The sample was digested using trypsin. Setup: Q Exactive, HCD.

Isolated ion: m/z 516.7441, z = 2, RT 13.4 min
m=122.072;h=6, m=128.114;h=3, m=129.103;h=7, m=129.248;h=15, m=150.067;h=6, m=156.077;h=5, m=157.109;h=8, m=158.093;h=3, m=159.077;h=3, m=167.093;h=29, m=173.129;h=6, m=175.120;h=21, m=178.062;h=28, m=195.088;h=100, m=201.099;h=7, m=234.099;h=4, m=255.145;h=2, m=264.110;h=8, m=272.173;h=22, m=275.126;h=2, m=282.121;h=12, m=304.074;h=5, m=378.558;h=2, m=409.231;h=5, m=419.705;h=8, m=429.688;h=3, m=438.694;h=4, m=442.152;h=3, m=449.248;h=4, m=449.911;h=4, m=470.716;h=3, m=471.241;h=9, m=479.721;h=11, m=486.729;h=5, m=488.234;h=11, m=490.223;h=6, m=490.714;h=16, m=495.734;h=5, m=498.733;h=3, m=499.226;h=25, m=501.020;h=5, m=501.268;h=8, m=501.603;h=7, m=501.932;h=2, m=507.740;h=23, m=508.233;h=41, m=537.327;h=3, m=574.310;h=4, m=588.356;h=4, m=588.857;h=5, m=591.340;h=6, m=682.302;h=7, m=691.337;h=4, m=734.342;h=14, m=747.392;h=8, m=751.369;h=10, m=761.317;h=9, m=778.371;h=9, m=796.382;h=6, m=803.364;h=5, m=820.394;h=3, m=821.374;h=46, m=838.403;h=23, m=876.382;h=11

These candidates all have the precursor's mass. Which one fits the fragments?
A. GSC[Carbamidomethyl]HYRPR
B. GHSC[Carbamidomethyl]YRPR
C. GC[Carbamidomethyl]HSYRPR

Candidate B, GHSC[Carbamidomethyl]YRPR.

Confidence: 99%
Peak identities:
175.120 → y1
272.173 → y2
591.340 → y4
751.369 → y5
838.403 → y6
419.705 → y6^2
488.234 → y7^2
195.088 → b2
282.121 → b3
442.152 → b4
761.317 → b6
429.688 → b7^2
157.109 → y1-18
158.093 → y1-17
255.145 → y2-17
574.310 → y4-17
734.342 → y5-17
820.394 → y6-18
821.374 → y6-17
479.721 → y7-17^2
264.110 → b3-18
167.093 → a2
507.740 → parent-18^2
508.233 → parent-17^2